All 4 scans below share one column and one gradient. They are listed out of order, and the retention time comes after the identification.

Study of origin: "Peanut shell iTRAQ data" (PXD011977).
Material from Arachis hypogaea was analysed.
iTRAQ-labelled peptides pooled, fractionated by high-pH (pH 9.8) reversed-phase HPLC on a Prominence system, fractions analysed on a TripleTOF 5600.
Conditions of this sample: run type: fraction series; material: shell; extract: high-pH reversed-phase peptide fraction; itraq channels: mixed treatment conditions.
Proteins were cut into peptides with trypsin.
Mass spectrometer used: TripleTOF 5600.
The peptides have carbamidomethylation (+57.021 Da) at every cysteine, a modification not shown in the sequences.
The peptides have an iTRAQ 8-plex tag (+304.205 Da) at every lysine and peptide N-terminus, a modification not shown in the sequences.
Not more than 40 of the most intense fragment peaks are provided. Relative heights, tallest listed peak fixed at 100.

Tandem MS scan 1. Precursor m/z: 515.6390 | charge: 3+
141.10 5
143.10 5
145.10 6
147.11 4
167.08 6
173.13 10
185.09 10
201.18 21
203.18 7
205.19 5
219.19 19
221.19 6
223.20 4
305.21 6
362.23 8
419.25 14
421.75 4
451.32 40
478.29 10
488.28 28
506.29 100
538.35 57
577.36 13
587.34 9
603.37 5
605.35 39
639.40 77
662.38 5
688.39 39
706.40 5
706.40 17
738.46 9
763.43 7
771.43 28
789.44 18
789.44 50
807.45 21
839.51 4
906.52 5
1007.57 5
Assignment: GGSVTTVTSK
Confidence: 99%
Not ruled out: nothing close
Peak labels: 506.29 [b3], 639.40 [y3], 538.35 [y2], 789.44 [b6-H2O], 451.32 [y1], 688.39 [b5-H2O], 605.35 [b4], 488.28 [b3-H2O], 807.45 [b6], 706.40 [b5], 419.25 [b2], 577.36 [a4], 478.29 [a3], 587.34 [b4-H2O], 738.46 [y4], 362.23 [b1], 305.21 [tag ion], 1007.57 [b8], 906.52 [b7], 839.51 [y5]
Recorded at 5.8 min

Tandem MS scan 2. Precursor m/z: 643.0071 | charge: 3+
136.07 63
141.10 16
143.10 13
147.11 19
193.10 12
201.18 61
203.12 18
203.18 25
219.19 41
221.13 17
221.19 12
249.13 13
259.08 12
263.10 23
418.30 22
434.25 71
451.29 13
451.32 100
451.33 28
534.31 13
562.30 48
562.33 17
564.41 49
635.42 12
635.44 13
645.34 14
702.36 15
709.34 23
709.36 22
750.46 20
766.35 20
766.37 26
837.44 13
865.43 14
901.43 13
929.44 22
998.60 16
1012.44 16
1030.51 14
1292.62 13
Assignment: EQM[+15.9949]GYTFDALK
Confidence: 99%
Not ruled out: nothing close
Peak labels: 451.32 [y1], 434.25 [b1], 136.07 [Imm-Y], 564.41 [y2], 766.37 [b4], 263.10 [int. FD], 929.44 [b5], 709.36 [b3], 750.46 [y4], 998.60 [y6], 534.31 [a2], 635.44 [y3]
Recorded at 22.2 min

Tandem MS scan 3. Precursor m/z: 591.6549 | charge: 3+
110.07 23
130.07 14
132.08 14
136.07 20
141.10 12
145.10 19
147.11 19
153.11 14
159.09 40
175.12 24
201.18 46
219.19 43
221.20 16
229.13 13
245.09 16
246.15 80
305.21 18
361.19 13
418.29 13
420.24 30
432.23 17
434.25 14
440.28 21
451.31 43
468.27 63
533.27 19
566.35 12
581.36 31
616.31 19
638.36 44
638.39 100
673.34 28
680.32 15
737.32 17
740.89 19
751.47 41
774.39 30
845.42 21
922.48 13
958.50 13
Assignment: YLGLLATGM[+15.9949]TADAR
Confidence: 99%
Not ruled out: nothing close
Peak labels: 638.39 [b3], 246.15 [y2], 468.27 [b1], 751.47 [b4], 581.36 [b2], 175.12 [y1], 440.28 [a1], 845.42 [y9-CH4SO], 533.27 [y5], 616.31 [y6-CH4SO], 305.21 [tag ion], 737.32 [y7], 432.23 [y4], 958.50 [y10-CH4SO], 229.13 [y2-NH3], 361.19 [y3]
Recorded at 36.5 min

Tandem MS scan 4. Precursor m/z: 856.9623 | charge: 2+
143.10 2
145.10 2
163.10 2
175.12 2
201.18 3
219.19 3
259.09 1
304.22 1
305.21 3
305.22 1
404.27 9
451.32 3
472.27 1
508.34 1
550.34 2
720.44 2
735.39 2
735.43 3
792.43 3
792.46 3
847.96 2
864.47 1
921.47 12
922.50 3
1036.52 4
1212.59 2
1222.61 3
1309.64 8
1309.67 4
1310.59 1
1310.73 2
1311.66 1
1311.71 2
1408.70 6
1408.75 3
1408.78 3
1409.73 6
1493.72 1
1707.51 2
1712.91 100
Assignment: VSSVDGEAYVNIR
Confidence: 99%
Not ruled out: nothing close
Peak labels: 921.47 [y8], 404.27 [b1], 1309.64 [y12], 1408.70 [b11-NH3], 1036.52 [y9], 1222.61 [y11], 735.43 [y6], 792.43 [b5], 175.12 [y1], 847.96 [prec-H2O++], 1212.59 [b9], 550.34 [a3], 864.47 [y7], 1311.66 [b10]
Recorded at 22.7 min